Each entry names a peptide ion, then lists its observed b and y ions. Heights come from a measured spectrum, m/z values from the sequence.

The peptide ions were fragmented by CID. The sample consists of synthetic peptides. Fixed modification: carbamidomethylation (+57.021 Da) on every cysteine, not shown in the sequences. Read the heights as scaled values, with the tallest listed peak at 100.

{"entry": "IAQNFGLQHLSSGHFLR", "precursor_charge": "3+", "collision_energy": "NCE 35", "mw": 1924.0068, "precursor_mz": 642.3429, "data": [[185.128, 2, "b2+"], [218.139, 1, "y3++"], [286.669, 1, "y4++"], [288.203, 1, "y2+"], [313.187, 6, "b3+"], [315.180, 1, "y5++"], [358.696, 3, "y6++"], [402.212, 2, "y7++"], [427.230, 5, "b4+"], [435.271, 2, "y3+"], [458.754, 2, "y8++"], [505.264, 4, "b9++"], [527.283, 8, "y9++"], [561.806, 2, "b10++"], [572.330, 3, "y4+"], [574.298, 11, "b5+"], [591.312, 10, "y10++"], [605.322, 50, "b11++"], [629.352, 5, "y5+"], [631.320, 11, "b6+"], [647.854, 1, "y11++"], [648.838, 1, "b12++"], [676.365, 100, "y12++"], [677.349, 15, "b13++"], [716.384, 8, "y6+"], [744.404, 2, "b7+"], [745.879, 2, "b14++"], [749.899, 56, "y13++"], [803.416, 14, "y7+"], [806.921, 100, "y14++"], [819.413, 1, "b15++"], [870.950, 91, "y15++"], [872.462, 5, "b8+"], [875.955, 4, "b16++"], [906.469, 52, "y16++"], [916.500, 4, "y8+"], [1009.521, 1, "b9+"], [1053.559, 2, "y9+"], [1122.605, 1, "b10+"], [1181.617, 1, "y10+"], [1209.637, 1, "b11+"], [1294.702, 1, "y11+"], [1353.691, 1, "b13+"]]}

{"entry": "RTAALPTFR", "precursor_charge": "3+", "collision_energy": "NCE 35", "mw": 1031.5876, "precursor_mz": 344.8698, "data": [[161.597, 1, "y2++"], [175.119, 4, "y1+"], [200.619, 1, "b4++"], [212.121, 1, "y3++"], [257.161, 24, "b5++"], [258.156, 6, "b2+"], [260.648, 71, "y4++"], [305.687, 2, "b6++"], [317.190, 2, "y5++"], [322.187, 1, "y2+"], [329.193, 1, "b3+"], [356.211, 3, "b7++"], [400.230, 100, "b4+"], [423.235, 6, "y3+"], [429.745, 1, "b8++"], [438.751, 1, "y8++"], [513.314, 76, "b5+"], [520.288, 64, "y4+"], [610.367, 1, "b6+"], [633.372, 1, "y5+"], [711.415, 1, "b7+"]]}

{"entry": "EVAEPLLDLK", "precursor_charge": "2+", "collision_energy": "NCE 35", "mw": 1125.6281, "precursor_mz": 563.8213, "data": [[229.118, 2, "b2+"], [260.197, 2, "y2+"], [300.155, 1, "b3+"], [301.200, 1, "y5++"], [349.726, 3, "y6++"], [375.224, 5, "y3+"], [414.247, 1, "y7++"], [429.198, 3, "b4+"], [449.766, 2, "y8++"], [488.308, 3, "y4+"], [499.300, 1, "y9++"], [526.251, 1, "b5+"], [601.392, 1, "y5+"], [639.335, 1, "b6+"], [698.445, 100, "y6+"], [752.419, 1, "b7+"], [827.487, 4, "y7+"], [867.446, 2, "b8+"], [898.524, 13, "y8+"], [980.530, 1, "b9+"], [997.593, 1, "y9+"]]}

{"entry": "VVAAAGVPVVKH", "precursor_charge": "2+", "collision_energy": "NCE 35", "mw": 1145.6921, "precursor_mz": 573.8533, "data": [[199.144, 15, "b2+"], [270.181, 16, "b3+"], [284.172, 12, "y2+"], [341.218, 17, "b4+"], [368.229, 2, "y7++"], [383.240, 11, "y3+"], [403.748, 7, "y8++"], [412.255, 17, "b5+"], [439.266, 22, "y9++"], [469.277, 35, "b6+"], [474.785, 100, "y10++"], [482.309, 2, "y4+"], [496.319, 13, "b11++"], [524.319, 17, "y11++"], [568.345, 2, "b7+"], [579.361, 30, "y5+"], [665.398, 4, "b8+"], [678.430, 15, "y6+"], [735.451, 75, "y7+"], [764.466, 8, "b9+"], [806.488, 47, "y8+"], [863.535, 11, "b10+"], [877.525, 18, "y9+"], [948.562, 38, "y10+"], [991.630, 10, "b11+"], [1047.631, 1, "y11+"]]}

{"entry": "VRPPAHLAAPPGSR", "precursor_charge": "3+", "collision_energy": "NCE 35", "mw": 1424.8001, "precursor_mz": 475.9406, "data": [[175.119, 1, "y1+"], [208.616, 1, "y4++"], [225.645, 1, "b4++"], [256.177, 4, "b2+"], [257.143, 13, "y5++"], [261.163, 1, "b5++"], [262.151, 1, "y2+"], [292.661, 2, "y6++"], [319.172, 1, "y3+"], [328.180, 1, "y7++"], [329.693, 43, "b6++"], [353.230, 1, "b3+"], [384.722, 4, "y8++"], [386.235, 53, "b7++"], [416.225, 8, "y4+"], [421.753, 82, "b8++"], [450.282, 1, "b4+"], [453.251, 2, "y9++"], [457.272, 100, "b9++"], [505.798, 3, "b10++"], [513.278, 58, "y5+"], [521.319, 9, "b5+"], [554.325, 1, "b11++"], [582.835, 1, "b12++"], [584.315, 32, "y6+"], [585.823, 16, "y12++"], [626.352, 1, "b13++"], [655.352, 52, "y7+"], [658.378, 17, "b6+"], [768.436, 12, "y8+"], [771.462, 1, "b7+"], [842.500, 1, "b8+"], [905.495, 1, "y9+"], [913.537, 4, "b9+"], [976.532, 1, "y10+"]]}

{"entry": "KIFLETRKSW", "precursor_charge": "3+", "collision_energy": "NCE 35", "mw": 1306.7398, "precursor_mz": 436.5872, "data": [[195.131, 1, "b3++"], [205.097, 4, "y1+"], [242.186, 1, "b2+"], [288.666, 1, "y4++"], [292.129, 3, "y2+"], [316.194, 1, "b5++"], [339.190, 68, "y5++"], [389.255, 1, "b3+"], [403.711, 2, "y6++"], [420.224, 2, "y3+"], [444.769, 1, "b7++"], [460.253, 6, "y7++"], [502.339, 1, "b4+"], [508.816, 3, "b8++"], [533.788, 79, "y8++"], [576.325, 1, "y4+"], [590.330, 100, "y9++"], [631.381, 11, "b5+"], [677.373, 1, "y5+"], [732.429, 1, "b6+"], [806.416, 1, "y6+"], [888.530, 1, "b7+"], [919.500, 1, "y7+"], [1066.568, 1, "y8+"]]}

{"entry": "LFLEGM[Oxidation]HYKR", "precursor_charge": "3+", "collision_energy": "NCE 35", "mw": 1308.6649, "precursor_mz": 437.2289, "data": [[175.119, 4, "y1+"], [261.160, 100, "b2+"], [302.172, 1, "y4++"], [303.214, 2, "y2+"], [374.244, 11, "b3+"], [375.689, 4, "y5++"], [404.200, 51, "y6++"], [422.705, 2, "b7++"], [466.277, 1, "y3+"], [503.286, 5, "b4+"], [504.236, 3, "b8++"], [560.308, 1, "b5+"], [568.284, 1, "b9++"], [598.798, 69, "y9++"], [750.372, 1, "y5+"], [807.393, 1, "y6+"], [844.402, 1, "b7+"], [936.436, 1, "y7+"], [1007.466, 1, "b8+"], [1049.520, 1, "y8+"]]}

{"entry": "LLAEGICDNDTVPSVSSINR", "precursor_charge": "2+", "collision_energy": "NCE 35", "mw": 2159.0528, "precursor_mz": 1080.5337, "data": [[402.246, 1, "y3+"], [427.255, 1, "b4+"], [484.277, 1, "b5+"], [489.278, 2, "y4+"], [576.310, 11, "y5+"], [597.361, 1, "b6+"], [644.828, 1, "y12++"], [675.378, 2, "y6+"], [702.342, 1, "y13++"], [757.391, 1, "b7+"], [762.410, 2, "y7+"], [782.357, 1, "y14++"], [838.899, 1, "y15++"], [859.463, 100, "y8+"], [867.410, 1, "y16++"], [872.418, 2, "b8+"], [931.931, 3, "y17++"], [958.532, 7, "y9+"], [967.450, 3, "y18++"], [986.461, 2, "b9+"], [1059.579, 3, "y10+"], [1101.488, 2, "b10+"], [1174.606, 2, "y11+"], [1202.536, 2, "b11+"], [1288.649, 2, "y12+"], [1301.604, 30, "b12+"], [1398.657, 1, "b13+"], [1403.676, 3, "y13+"], [1485.689, 1, "b14+"], [1563.707, 7, "y14+"], [1584.757, 4, "b15+"], [1671.789, 1, "b16+"], [1676.791, 1, "y15+"], [1733.812, 2, "y16+"], [1758.821, 1, "b17+"], [1862.855, 1, "y17+"], [1871.906, 1, "b18+"], [1933.892, 1, "y18+"], [1985.948, 1, "b19+"]]}

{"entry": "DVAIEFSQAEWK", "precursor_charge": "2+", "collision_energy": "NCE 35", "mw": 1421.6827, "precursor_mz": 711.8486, "data": [[215.103, 10, "b2+"], [286.140, 28, "b3+"], [333.192, 33, "y2+"], [399.224, 28, "b4+"], [448.219, 1, "y7++"], [462.235, 31, "y3+"], [512.740, 3, "y8++"], [528.266, 28, "b5+"], [533.272, 32, "y4+"], [569.282, 11, "y9++"], [604.801, 40, "y10++"], [654.335, 4, "y11++"], [661.330, 22, "y5+"], [675.335, 30, "b6+"], [748.362, 35, "y6+"], [762.367, 13, "b7+"], [890.425, 19, "b8+"], [895.431, 70, "y7+"], [961.463, 34, "b9+"], [1024.473, 100, "y8+"], [1090.505, 45, "b10+"], [1137.557, 27, "y9+"], [1208.595, 23, "y10+"], [1276.584, 25, "b11+"]]}

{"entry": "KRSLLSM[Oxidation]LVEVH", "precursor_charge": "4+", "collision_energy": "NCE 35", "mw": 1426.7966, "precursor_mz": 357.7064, "data": [[143.105, 1, "b2++"], [156.077, 9, "y1+"], [200.139, 1, "b5+++"], [229.150, 3, "b6+++"], [242.132, 5, "y4++"], [243.163, 1, "b4++"], [255.145, 4, "y2+"], [278.162, 6, "b7+++"], [285.203, 2, "b2+"], [298.674, 2, "y5++"], [315.857, 5, "b8+++"], [343.221, 11, "b6++"], [348.879, 67, "b9+++"], [372.191, 1, "y6++"], [372.235, 1, "b3+"], [384.188, 100, "y3+"], [391.894, 1, "b10+++"], [416.739, 66, "b7++"], [424.916, 1, "b11+++"], [472.250, 1, "y8++"], [473.281, 93, "b8++"], [483.256, 19, "y4+"], [485.319, 1, "b4+"], [522.815, 5, "b9++"], [572.308, 1, "y10++"], [587.337, 1, "b10++"], [596.340, 2, "y5+"], [598.404, 1, "b5+"], [650.358, 1, "y11++"], [685.436, 1, "b6+"]]}

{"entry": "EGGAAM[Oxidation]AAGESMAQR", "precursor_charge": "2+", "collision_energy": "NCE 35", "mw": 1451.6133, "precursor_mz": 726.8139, "data": [[244.093, 1, "b3+"], [303.178, 9, "y2+"], [315.130, 1, "b4+"], [374.215, 21, "y3+"], [386.167, 3, "b5+"], [425.198, 1, "y8++"], [505.255, 17, "y4+"], [533.202, 5, "b6+"], [534.234, 6, "y10++"], [569.753, 9, "y11++"], [592.287, 52, "y5+"], [604.240, 8, "b7+"], [605.271, 4, "y12++"], [633.782, 9, "y13++"], [662.293, 4, "y14++"], [675.277, 19, "b8+"], [721.330, 8, "y6+"], [732.298, 1, "b9+"], [778.351, 100, "y7+"], [849.388, 47, "y8+"], [861.341, 11, "b10+"], [920.425, 48, "y9+"], [948.373, 4, "b11+"], [1067.461, 24, "y10+"], [1079.413, 5, "b12+"], [1138.498, 10, "y11+"], [1150.450, 5, "b13+"], [1209.535, 1, "y12+"], [1266.557, 1, "y13+"], [1278.509, 4, "b14+"], [1323.578, 1, "y14+"]]}

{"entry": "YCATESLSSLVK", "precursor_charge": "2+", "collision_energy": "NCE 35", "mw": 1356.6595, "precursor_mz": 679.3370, "data": [[246.181, 6, "y2+"], [323.710, 1, "y6++"], [324.101, 30, "b2+"], [359.265, 5, "y3+"], [367.226, 2, "y7++"], [395.138, 11, "b3+"], [446.297, 11, "y4+"], [482.271, 2, "y9++"], [496.186, 8, "b4+"], [533.329, 16, "y5+"], [597.805, 13, "y11++"], [625.229, 10, "b5+"], [646.413, 13, "y6+"], [712.261, 3, "b6+"], [733.445, 28, "y7+"], [825.345, 5, "b7+"], [862.488, 22, "y8+"], [912.377, 2, "b8+"], [963.536, 41, "y9+"], [999.409, 17, "b9+"], [1034.573, 100, "y10+"], [1112.493, 6, "b10+"], [1194.604, 4, "y11+"], [1211.561, 6, "b11+"]]}